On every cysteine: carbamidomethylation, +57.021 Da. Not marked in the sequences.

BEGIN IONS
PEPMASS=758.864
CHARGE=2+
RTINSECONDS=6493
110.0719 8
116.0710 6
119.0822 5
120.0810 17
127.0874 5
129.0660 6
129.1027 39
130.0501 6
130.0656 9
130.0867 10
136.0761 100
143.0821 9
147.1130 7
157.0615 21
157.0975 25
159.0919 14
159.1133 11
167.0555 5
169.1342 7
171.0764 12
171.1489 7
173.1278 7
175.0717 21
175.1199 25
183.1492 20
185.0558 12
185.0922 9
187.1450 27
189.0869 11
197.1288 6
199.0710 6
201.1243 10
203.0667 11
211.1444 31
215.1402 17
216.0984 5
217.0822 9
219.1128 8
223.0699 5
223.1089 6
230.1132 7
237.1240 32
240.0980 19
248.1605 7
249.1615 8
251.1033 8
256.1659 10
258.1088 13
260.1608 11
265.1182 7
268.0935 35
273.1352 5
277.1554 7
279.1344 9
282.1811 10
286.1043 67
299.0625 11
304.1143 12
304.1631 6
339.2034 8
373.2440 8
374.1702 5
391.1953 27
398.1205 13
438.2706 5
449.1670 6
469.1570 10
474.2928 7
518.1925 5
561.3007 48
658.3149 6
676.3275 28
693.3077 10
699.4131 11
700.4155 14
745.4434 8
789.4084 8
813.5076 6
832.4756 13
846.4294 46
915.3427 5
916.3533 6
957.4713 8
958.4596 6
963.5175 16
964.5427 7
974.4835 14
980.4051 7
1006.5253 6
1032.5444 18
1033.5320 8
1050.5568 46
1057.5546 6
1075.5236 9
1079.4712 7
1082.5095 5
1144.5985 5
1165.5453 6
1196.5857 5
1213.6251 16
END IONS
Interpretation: DSTYSMSS[-18.0106]TLTLTK
Match probability: 0.30
Next best: DSTYSMSSTLT[-18.0106]LTK 0.20; DSTYSMSST[-18.0106]LTLTK 0.20; DSTYSMS[-18.0106]STLTLTK 0.10
The site of the modification is ambiguous.
Precursor neutral mass: 1515.713 Da
Explained peaks (best match):
  129.10 y1-H2O
  130.09 y1-NH3
  136.08 imm. Y
  147.11 y1
  175.07 a2
  185.06 b2-H2O
  203.07 b2
  240.10 int. SS[-18.0106]T-H2O
  248.16 y2
  258.11 int. SS[-18.0106]T
  286.10 b3-H2O
  304.11 b3
  449.17 b4-H2O
  745.44 y7
  832.48 y8
  963.52 y9
  1032.54 y10-H2O
  1033.53 y10-NH3
  1050.56 y10
  1196.59 y11-NH3
  1213.63 y11

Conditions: The peptides result from digestion with trypsin. Data were collected with HCD fragmentation on Q Exactive HF.